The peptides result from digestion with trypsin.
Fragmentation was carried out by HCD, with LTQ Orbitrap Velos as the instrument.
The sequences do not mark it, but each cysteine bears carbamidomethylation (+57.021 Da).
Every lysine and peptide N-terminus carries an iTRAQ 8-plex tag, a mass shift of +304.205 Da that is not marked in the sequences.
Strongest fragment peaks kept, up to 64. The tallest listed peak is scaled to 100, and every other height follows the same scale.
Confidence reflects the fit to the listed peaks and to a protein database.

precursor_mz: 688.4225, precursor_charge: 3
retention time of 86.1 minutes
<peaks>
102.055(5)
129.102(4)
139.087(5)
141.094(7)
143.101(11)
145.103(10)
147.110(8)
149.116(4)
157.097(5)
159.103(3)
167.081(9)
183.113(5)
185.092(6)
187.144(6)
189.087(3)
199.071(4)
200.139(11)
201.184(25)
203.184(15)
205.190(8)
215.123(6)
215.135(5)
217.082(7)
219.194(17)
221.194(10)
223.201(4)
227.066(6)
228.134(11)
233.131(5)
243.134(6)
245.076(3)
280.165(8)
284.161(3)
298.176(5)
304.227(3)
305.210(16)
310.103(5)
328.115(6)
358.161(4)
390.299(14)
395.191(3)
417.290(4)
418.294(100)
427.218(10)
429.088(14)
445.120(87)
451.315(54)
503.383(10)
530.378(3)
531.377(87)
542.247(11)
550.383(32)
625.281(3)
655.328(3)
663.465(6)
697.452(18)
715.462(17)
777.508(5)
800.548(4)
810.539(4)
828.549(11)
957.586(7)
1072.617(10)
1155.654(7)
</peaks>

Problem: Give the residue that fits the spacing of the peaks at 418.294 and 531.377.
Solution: Subtraction gives 113.083, which matches the residue mass of leucine or isoleucine (L/I) (113.084).

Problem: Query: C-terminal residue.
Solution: Lysine (K).

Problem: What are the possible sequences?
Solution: ILPSLEDTLNLVK
ID confidence: firm
Not ruled out: n/a

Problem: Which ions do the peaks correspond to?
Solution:
| m/z | ion |
|---|---|
| 451.315 | y1 |
| 550.383 | y2 |
| 663.465 | y3 |
| 777.508 | y4 |
| 418.294 | b1 |
| 531.377 | b2 |
| 715.462 | b4 |
| 828.549 | b5 |
| 957.586 | b6 |
| 1072.617 | b7 |
| 697.452 | b4-H2O |
| 810.539 | b5-H2O |
| 1155.654 | b8-H2O |
| 390.299 | a1 |
| 503.383 | a2 |
| 800.548 | a5 |
| 157.097 | int PS-CO |
| 167.081 | int PS-H2O |
| 185.092 | int PS |
| 187.144 | int TL-CO |
| 189.087 | int DT-CO |
| 199.071 | int DT-H2O |
| 200.139 | int LN-CO |
| 215.135 | int TL |
| 217.082 | int DT |
| 227.066 | int ED-H2O |
| 228.134 | int LN |
| 243.134 | int LE |
| 245.076 | int ED |
| 280.165 | int LPS-H2O |
| 298.176 | int LPS |
| 358.161 | int LED |
| 427.218 | int PSLE |
| 542.247 | int PSLED |
| 102.055 | immonium E |
| 305.210 | intact tag |

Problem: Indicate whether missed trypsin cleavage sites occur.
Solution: Zero.

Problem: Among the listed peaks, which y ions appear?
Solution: y1, y2, y3 and y4.